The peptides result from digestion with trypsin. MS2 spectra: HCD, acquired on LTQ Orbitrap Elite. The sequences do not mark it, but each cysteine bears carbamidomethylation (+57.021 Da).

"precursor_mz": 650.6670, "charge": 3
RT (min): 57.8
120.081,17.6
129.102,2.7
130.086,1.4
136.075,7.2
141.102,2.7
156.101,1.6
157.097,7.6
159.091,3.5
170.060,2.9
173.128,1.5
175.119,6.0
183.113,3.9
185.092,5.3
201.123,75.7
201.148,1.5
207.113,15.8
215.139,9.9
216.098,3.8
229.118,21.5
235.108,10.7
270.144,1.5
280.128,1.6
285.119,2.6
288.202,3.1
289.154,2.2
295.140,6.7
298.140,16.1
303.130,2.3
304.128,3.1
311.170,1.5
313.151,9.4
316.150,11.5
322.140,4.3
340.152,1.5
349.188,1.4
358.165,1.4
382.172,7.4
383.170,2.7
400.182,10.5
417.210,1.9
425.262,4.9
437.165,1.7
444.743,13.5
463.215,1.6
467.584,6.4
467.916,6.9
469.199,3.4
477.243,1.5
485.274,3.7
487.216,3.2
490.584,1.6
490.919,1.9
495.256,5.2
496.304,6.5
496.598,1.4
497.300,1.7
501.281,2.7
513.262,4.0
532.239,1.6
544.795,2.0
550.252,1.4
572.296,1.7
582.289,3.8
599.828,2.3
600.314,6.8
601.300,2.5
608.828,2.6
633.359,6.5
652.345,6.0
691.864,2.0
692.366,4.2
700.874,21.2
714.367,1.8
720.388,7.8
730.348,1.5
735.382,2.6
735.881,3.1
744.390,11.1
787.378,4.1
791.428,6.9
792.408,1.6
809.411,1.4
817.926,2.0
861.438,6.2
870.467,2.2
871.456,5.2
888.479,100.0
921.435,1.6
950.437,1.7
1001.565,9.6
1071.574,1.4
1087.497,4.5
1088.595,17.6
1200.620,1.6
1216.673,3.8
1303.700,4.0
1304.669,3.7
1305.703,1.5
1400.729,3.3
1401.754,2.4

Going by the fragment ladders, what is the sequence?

The neutral mass is 1948.979 Da for the 3+ precursor at m/z 650.6670.

The y series goes from the C-terminus, and its starting value is water plus a proton (19.018):
y1 175.119: +156.101 = R
y2 288.202: +113.083 = L/I
y3 425.262: +137.060 = H
y4 496.304: +71.042 = A
y5 633.359: +137.055 = H
y6 720.388: +87.029 = S
y7 791.428: +71.040 = A
y8 888.479: +97.051 = P
y9 1001.565: +113.086 = L/I
y10 1088.595: +87.030 = S
y12 1303.700: +215.105 = a gap, perhaps N + T, or Q + S
Taking the last y ion from MH+ leaves 646.29 = residues not identified by this step

The b series goes from the N-terminus, and its starting value is a proton (1.007):
b2 229.118: +228.111 = a gap, perhaps D + L/I, or E + V, or M + P
b3 316.150: +87.032 = S
b4 463.215: +147.065 = F
b5 550.252: +87.037 = S

Across the two ladders, b 550.252 to the complement of y 1303.700: 97.04 = P

Partial sequence: [228.111]SFSP[215.105]SLPASHAHLR. I and L are not distinguished.

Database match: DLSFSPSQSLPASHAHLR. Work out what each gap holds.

DL accounts for the 228.111 gap (calc. 228.111).
SQ accounts for the 215.105 gap (calc. 215.091).
The peptide's calculated mass is 1948.976 Da.

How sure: high
Explained peaks:
120.081 imm(F)
157.097 SP-CO internal
175.119 y(1)
185.092 SP internal
201.123 a(2)
207.113 SF-CO internal
216.098 SQ internal
229.118 b(2)
235.108 SF internal
285.119 SQS-H2O internal
288.202 y(2)
295.140 PSQ-H2O internal
298.140 b(3)-H2O
303.130 SQS internal
304.128 SFS-H2O internal
313.151 PSQ internal
316.150 b(3)
322.140 SFS internal
400.182 SPSQ internal
425.262 y(3)
444.743 y(8) 2+
463.215 b(4)
496.304 y(4)
501.281 y(9) 2+
532.239 b(5)-H2O
544.795 y(10) 2+
550.252 b(5)
599.828 y(11)-H2O 2+
600.314 y(11)-NH3 2+
608.828 y(11) 2+
633.359 y(5)
652.345 y(12) 2+
691.864 y(13)-H2O 2+
692.366 y(13)-NH3 2+
700.874 y(13) 2+
720.388 y(6)
735.382 y(14)-H2O 2+
735.881 y(14)-NH3 2+
744.390 y(14) 2+
791.428 y(7)
809.411 y(15)-NH3 2+
817.926 y(15) 2+
861.438 y(16) 2+
870.467 y(8)-H2O
871.456 y(8)-NH3
888.479 y(8)
1001.565 y(9)
1071.574 y(10)-NH3
1088.595 y(10)
1303.700 y(12)
1400.729 y(13)